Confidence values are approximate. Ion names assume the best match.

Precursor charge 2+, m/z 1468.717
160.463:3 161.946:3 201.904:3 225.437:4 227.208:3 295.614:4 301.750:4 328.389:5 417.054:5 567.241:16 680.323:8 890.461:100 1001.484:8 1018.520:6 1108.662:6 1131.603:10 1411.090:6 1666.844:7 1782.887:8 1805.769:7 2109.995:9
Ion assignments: {"y_5": 567.241, "y_6": 680.323, "y_8": 890.461, "y_9": 1018.520, "y_10": 1131.603, "y_9-NH3": 1001.484}
Ranked matches:
1. LLEETQLDMNEFDNLLQPIIDTCTK, 90%
Mods: none
Intensity explained: 66%
Backbone bonds with an ion: 5 of 24
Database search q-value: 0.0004
Protein's organism: Homo sapiens
Precursor neutral mass: 2935.419 Da

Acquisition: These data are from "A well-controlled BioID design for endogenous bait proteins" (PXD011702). The analysed material came from Homo sapiens. Sample details: strain: HCT116; material: cells; treatment: doxorubicin and biotin; dose: doxorubicin 1 µM; biotin 50 µM; time: 24 h; medium: McCoy's 5A with dialyzed FBS; extract: streptavidin enrichment of biotinylated proteins. Peptides were generated by digestion with trypsin. Note that the instrument was Q Exactive. Fragments with a clear isotope pattern were recalculated as singly charged ions.